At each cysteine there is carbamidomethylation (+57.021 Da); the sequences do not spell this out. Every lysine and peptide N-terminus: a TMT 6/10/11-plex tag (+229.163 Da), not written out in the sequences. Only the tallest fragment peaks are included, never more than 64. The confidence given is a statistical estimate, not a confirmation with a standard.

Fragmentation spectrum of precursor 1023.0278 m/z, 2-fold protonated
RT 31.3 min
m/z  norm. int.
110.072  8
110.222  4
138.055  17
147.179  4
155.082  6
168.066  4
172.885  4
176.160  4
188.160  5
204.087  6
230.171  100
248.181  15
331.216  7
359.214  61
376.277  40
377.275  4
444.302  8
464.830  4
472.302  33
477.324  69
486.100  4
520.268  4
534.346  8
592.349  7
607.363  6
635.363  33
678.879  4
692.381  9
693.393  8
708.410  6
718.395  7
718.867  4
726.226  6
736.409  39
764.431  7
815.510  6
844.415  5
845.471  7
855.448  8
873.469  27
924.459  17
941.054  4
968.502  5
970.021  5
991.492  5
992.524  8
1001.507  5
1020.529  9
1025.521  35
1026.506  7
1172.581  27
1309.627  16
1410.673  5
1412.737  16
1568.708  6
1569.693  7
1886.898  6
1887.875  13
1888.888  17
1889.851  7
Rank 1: EIYTHFTCATDTK (confidence 99%)
Chemical formula: C85[13C]8H143N19[15N]2O28S; Theoretical neutral mass: 2044.0341 Da; Bond coverage: 12 of 12; Order taken from the database: none
Matched peaks: {"110.072": "H immonium", "230.171": "whole tag", "331.216": "a1+", "359.214": "b1+", "376.277": "y1+", "444.302": "a2+", "472.302": "b2+", "477.324": "y2+", "592.349": "y3+", "607.363": "a3+", "635.363": "b3+", "693.393": "y4+", "708.410": "a4+", "718.395": "b4-H2O+", "736.409": "b4+", "764.431": "y5+", "845.471": "a5+", "855.448": "b5-H2O+", "873.469": "b5+", "924.459": "y6+", "1020.529": "b6+", "1025.521": "y7+", "1172.581": "y8+", "1309.627": "y9+", "1410.673": "y10+", "1568.708": "b11+"}

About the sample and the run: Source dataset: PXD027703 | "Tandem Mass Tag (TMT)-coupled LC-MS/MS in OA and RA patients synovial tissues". Sample source (organism): Homo sapiens. Sample details: run type: fraction series; material: synovial tissue; mixed groups: rheumatoid arthritis pools and osteoarthritis pools; extract: high pH reversed-phase peptide fraction. The digest was prepared with trypsin. The instrument in this experiment was Q Exactive; ions were fragmented by HCD.